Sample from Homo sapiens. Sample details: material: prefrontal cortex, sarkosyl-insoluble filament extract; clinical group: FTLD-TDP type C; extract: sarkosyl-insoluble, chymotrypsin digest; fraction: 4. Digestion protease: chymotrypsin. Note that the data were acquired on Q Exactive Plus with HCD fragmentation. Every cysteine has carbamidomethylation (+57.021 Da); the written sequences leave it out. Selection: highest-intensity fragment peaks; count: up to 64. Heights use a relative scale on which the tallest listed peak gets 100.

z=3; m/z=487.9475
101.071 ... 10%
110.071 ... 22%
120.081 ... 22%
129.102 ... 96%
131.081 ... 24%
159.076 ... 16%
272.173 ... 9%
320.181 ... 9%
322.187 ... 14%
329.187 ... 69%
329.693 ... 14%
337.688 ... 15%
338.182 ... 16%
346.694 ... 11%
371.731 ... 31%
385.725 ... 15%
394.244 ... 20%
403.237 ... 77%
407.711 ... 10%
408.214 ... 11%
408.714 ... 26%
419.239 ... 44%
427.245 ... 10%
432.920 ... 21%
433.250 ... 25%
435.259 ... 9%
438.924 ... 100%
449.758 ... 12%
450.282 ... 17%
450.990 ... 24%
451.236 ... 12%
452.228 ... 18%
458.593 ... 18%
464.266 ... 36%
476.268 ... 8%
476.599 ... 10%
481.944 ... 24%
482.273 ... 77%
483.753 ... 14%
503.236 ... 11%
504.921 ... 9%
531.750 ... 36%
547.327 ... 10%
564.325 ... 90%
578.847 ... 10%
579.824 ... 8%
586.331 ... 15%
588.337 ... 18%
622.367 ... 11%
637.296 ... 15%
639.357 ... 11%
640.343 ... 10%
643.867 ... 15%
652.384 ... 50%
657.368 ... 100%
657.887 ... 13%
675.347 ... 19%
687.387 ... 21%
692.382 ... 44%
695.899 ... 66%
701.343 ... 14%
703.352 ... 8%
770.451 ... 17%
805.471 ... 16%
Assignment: ASKRVDIQNKRF, probability 99%
Modified residues: none
Monoisotopic mass: 1460.8212 Da
Error: -0.4 ppm
Share of listed intensity explained: 55%
Protein: Transcriptional activator protein Pur-alpha (PURA, Q00577)
Position in protein: 62-73
Protein's organism: Homo sapiens
Residues the ladder does not order: R4-D6, R11-F12
Fragment annotation: 322.187 (y2+), 450.282 (y3+), 564.325 (y4+), 692.382 (y5+), 346.694 (y5++), 805.471 (y6+), 403.237 (y6++), 588.337 (y9++), 652.384 (y10++), 435.259 (y10+++), 695.899 (y11++), 464.266 (y11+++), 159.076 (b2+), 657.368 (b6+), 329.187 (b6++), 770.451 (b7+), 449.758 (b8++), 338.182 (y5-NH3++), 579.824 (y9-NH3++), 643.867 (y10-NH3++), 687.387 (y11-NH3++), 639.357 (b6-H2O+), 640.343 (b6-NH3+), 320.181 (b6-H2O++), 131.081 (a2+), 481.944 (precursor-H2O+++), 482.273 (precursor-NH3+++), 101.071 (Q immonium), 120.081 (F immonium)